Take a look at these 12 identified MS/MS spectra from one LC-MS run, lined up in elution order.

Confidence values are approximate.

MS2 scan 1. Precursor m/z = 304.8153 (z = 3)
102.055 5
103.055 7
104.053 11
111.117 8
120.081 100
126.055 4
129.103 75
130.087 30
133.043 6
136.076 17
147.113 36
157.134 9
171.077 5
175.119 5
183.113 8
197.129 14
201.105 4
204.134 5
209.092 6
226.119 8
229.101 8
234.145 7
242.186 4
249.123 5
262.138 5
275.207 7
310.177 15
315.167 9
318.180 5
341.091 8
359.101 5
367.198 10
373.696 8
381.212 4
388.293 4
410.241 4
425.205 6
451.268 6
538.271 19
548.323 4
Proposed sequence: MDKPMYK (fairly high)
Mods: none
Precursor neutral mass: 911.424 Da
Assigned peaks: 147.113 -> y1; 310.177 -> y2; 538.271 -> y4; 129.103 -> y1-H2O; 130.087 -> y1-NH3; 104.053 -> imm(M); 136.076 -> imm(Y)

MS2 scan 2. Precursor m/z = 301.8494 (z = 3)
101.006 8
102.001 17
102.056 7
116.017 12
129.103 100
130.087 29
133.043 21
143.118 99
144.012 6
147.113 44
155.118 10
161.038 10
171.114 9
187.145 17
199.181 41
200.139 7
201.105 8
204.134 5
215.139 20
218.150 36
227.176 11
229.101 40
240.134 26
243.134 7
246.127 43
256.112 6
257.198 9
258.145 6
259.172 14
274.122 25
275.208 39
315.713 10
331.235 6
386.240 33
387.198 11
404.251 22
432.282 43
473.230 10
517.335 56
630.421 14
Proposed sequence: C(cam)LILEKK (high)
Mods: carbamidomethylation on C1
Precursor neutral mass: 902.526 Da
Assigned peaks: 147.113 -> y1; 275.208 -> y2; 404.251 -> y3; 517.335 -> y4; 259.172 -> y4++; 630.421 -> y5; 315.713 -> y5++; 274.122 -> b2; 129.103 -> y1-H2O; 130.087 -> y1-NH3; 257.198 -> y2-H2O; 386.240 -> y3-H2O; 256.112 -> b2-H2O; 133.043 -> a1; 246.127 -> a2; 102.056 -> imm(E)

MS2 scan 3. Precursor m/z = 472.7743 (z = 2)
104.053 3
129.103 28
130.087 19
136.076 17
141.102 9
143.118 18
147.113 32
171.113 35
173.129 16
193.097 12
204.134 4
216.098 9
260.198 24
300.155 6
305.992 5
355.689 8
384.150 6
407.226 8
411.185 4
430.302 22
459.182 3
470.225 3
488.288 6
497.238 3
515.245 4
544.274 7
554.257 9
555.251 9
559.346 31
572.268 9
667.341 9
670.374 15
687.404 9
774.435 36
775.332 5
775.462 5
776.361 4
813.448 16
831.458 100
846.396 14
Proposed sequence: LGSQEGILK (high)
Mods: none
Precursor neutral mass: 943.534 Da
Assigned peaks: 147.113 -> y1; 260.198 -> y2; 430.302 -> y4; 559.346 -> y5; 687.404 -> y6; 774.435 -> y7; 831.458 -> y8; 171.113 -> b2; 515.245 -> b5; 572.268 -> b6; 129.103 -> y1-H2O; 130.087 -> y1-NH3; 670.374 -> y6-NH3; 813.448 -> y8-H2O; 407.226 -> y8-H2O++; 497.238 -> b5-H2O; 554.257 -> b6-H2O; 667.341 -> b7-H2O; 143.118 -> a2; 544.274 -> a6; 216.098 -> int. SQ; 300.155 -> int. EGI

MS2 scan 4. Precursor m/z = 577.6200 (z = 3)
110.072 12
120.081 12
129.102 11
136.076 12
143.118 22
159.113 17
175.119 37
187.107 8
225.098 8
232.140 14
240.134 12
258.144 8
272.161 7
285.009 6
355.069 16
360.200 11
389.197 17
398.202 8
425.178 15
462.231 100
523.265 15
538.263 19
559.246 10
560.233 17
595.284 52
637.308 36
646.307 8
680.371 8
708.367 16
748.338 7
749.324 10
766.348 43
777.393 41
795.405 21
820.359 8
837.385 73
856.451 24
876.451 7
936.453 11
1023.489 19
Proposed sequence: HSAEIGISVAENYQGR (high)
Mods: none
Precursor neutral mass: 1729.838 Da
Assigned peaks: 175.119 -> y1; 232.140 -> y2; 360.200 -> y3; 523.265 -> y4; 637.308 -> y5; 766.348 -> y6; 837.385 -> y7; 936.453 -> y8; 1023.489 -> y9; 225.098 -> b2; 425.178 -> b4; 538.263 -> b5; 595.284 -> b6; 708.367 -> b7; 795.405 -> b8; 398.202 -> b8++; 748.338 -> y6-H2O; 749.324 -> y6-NH3; 820.359 -> y7-NH3; 777.393 -> b8-H2O; 389.197 -> b8-H2O++; 876.451 -> b9-H2O; 680.371 -> a7; 159.113 -> int. SV-CO; 187.107 -> int. SV; 240.134 -> int. GIS-H2O; 258.144 -> int. GIS; 110.072 -> imm(H); 136.076 -> imm(Y)

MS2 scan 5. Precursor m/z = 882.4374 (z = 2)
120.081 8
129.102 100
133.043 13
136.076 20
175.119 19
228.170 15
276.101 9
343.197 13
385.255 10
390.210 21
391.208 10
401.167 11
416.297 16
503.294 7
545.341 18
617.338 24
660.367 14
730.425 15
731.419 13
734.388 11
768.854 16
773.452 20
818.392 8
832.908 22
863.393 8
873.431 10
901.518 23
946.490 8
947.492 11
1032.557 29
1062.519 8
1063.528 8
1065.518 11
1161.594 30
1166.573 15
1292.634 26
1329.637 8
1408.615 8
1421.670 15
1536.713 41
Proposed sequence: VKDEMEMQLDELRK (high)
Mods: none
Precursor neutral mass: 1762.860 Da
Assigned peaks: 416.297 -> y3; 545.341 -> y4; 660.367 -> y5; 773.452 -> y6; 901.518 -> y7; 1032.557 -> y8; 1161.594 -> y9; 1292.634 -> y10; 1421.670 -> y11; 1536.713 -> y12; 768.854 -> y12++; 832.908 -> y13++; 228.170 -> b2; 343.197 -> b3; 129.102 -> y1-H2O; 873.431 -> p-H2O++

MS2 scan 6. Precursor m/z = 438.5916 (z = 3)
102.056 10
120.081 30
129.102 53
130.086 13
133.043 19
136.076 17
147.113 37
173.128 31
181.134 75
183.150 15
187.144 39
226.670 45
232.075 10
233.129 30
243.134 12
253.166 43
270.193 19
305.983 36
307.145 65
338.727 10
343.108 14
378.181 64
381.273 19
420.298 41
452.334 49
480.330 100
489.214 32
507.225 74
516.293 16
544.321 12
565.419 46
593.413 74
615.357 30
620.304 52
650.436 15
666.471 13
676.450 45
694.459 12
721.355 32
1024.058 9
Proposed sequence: LRPILTLEAC(cam)K (high)
Mods: carbamidomethylation on C10
Precursor neutral mass: 1312.753 Da
Assigned peaks: 147.113 -> y1; 307.145 -> y2; 378.181 -> y3; 507.225 -> y4; 620.304 -> y5; 721.355 -> y6; 270.193 -> b2; 480.330 -> b4; 593.413 -> b5; 694.459 -> b6; 129.102 -> y1-H2O; 130.086 -> y1-NH3; 489.214 -> y4-H2O; 253.166 -> b2-NH3; 676.450 -> b6-H2O; 338.727 -> b6-H2O++; 452.334 -> a4; 565.419 -> a5; 666.471 -> a6; 232.075 -> int. AC(cam); 243.134 -> int. LE; 102.056 -> imm(E); 133.043 -> imm(C(cam))

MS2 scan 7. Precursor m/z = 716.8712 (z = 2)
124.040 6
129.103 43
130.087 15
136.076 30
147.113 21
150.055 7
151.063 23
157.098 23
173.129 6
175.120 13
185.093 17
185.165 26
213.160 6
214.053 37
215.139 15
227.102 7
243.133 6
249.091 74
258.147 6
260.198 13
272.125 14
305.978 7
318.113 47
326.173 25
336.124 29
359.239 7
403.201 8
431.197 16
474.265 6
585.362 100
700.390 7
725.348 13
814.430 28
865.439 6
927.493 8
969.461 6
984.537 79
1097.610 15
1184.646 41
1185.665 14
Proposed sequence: TM(ox)SIGINDPEVLK (high)
Mods: oxidation on M2
Precursor neutral mass: 1431.728 Da
Assigned peaks: 147.113 -> y1; 260.198 -> y2; 585.362 -> y5; 700.390 -> y6; 814.430 -> y7; 984.537 -> y9; 1184.646 -> y11; 249.091 -> b2; 336.124 -> b3; 129.103 -> y1-H2O; 130.087 -> y1-NH3; 185.093 -> b2-CH4SO; 272.125 -> b3-CH4SO; 318.113 -> b3-H2O; 431.197 -> b4-H2O; 185.165 -> int. VL-CO; 213.160 -> int. VL; 227.102 -> int. PE; 258.147 -> int. SIG; 326.173 -> int. PEV

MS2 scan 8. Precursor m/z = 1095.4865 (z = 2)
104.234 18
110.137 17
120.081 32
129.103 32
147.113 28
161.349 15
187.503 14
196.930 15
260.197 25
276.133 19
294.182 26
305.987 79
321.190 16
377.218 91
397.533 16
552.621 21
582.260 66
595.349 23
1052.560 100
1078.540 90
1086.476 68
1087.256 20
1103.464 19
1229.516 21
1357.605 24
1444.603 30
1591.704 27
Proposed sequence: QPLMEFSGAC(cam)AGC(cam)GETAYIK (fairly high)
Mods: carbamidomethylation on C10 and carbamidomethylation on C13
Precursor neutral mass: 2188.958 Da
Assigned peaks: 147.113 -> y1; 260.197 -> y2; 595.349 -> y5; 1229.516 -> y11; 1357.605 -> y13; 1444.603 -> y14; 1591.704 -> y15; 129.103 -> y1-H2O; 321.190 -> b3-H2O; 582.260 -> b5-NH3; 1103.464 -> b10-H2O; 1086.476 -> p-H2O++; 120.081 -> imm(F)

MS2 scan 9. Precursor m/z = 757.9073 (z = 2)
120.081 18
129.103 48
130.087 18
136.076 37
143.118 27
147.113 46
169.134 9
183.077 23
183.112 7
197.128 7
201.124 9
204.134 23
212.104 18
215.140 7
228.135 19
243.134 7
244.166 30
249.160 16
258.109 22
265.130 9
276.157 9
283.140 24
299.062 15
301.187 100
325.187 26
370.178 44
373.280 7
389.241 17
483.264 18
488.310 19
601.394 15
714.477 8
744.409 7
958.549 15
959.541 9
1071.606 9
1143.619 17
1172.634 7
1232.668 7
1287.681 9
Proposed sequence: INDTNNEIIDIIK (high)
Mods: none
Precursor neutral mass: 1513.800 Da
Assigned peaks: 147.113 -> y1; 373.280 -> y3; 488.310 -> y4; 601.394 -> y5; 714.477 -> y6; 1071.606 -> y9; 1287.681 -> y11; 228.135 -> b2; 129.103 -> y1-H2O; 130.087 -> y1-NH3

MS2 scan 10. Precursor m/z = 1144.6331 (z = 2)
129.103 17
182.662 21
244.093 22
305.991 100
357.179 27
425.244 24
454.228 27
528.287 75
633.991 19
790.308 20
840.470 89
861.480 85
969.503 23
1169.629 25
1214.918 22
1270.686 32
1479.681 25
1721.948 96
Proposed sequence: IENPLPLLQTTVEPSKPQQR (fairly high)
Mods: none
Precursor neutral mass: 2287.252 Da
Assigned peaks: 528.287 -> y4; 840.470 -> y7; 969.503 -> y8; 1169.629 -> y10; 1270.686 -> y11; 1721.948 -> y15; 861.480 -> y15++; 357.179 -> b3; 454.228 -> b4; 244.093 -> int. EN

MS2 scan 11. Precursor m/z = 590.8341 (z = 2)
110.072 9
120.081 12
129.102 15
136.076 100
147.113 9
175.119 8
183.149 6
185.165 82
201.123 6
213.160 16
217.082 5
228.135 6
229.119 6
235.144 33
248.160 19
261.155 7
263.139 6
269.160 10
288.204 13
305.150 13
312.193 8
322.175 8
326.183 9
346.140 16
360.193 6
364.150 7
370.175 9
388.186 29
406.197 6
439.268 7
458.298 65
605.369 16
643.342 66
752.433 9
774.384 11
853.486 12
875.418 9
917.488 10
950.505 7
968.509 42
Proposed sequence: VIDTFFPITK (high)
Mods: none
Precursor neutral mass: 1179.654 Da
Assigned peaks: 147.113 -> y1; 248.160 -> y2; 458.298 -> y4; 605.369 -> y5; 752.433 -> y6; 853.486 -> y7; 968.509 -> y8; 213.160 -> b2; 129.102 -> y1-H2O; 950.505 -> y8-H2O; 185.165 -> a2; 312.193 -> int. PIT; 346.140 -> int. DTF-H2O; 364.150 -> int. DTF; 120.081 -> imm(F)

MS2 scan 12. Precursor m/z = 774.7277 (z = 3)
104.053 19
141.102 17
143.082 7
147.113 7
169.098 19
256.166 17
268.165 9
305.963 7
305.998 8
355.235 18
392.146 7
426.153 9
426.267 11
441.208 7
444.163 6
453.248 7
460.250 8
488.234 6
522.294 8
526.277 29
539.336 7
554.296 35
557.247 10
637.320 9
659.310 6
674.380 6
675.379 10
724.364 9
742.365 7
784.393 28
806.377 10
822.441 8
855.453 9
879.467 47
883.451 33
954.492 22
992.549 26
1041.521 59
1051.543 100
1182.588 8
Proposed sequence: TPQNISTLADVMPAVFDEFVK (high)
Mods: none
Precursor neutral mass: 2321.161 Da
Assigned peaks: 147.113 -> y1; 522.294 -> y4; 637.320 -> y5; 784.393 -> y6; 883.451 -> y7; 954.492 -> y8; 1051.543 -> y9; 526.277 -> y9++; 1182.588 -> y10; 441.208 -> b4; 554.296 -> b5; 742.365 -> b7; 855.453 -> b8; 1041.521 -> b10; 724.364 -> b7-H2O; 141.102 -> int. PA-CO; 169.098 -> int. PA; 268.165 -> int. PAV; 392.146 -> int. FDE; 453.248 -> int. PQNI; 104.053 -> imm(M)

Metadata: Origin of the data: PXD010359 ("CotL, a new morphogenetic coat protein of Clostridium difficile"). organism=Clostridioides difficile 630. Spore protein pellets in 8 M urea/100 mM NH4HCO3, sonicated, reduced (TCEP), alkylated (iodoacetamide), digested with Lys-C then trypsin, C18 desalted; nLC-1000 coupled to Q Exactive HF, DDA. The sample: strain: 630; material: spores; extract: total spore proteins, urea 8 M. The digestion used trypsin. Fragmentation by HCD; spectra measured on Q Exactive HF.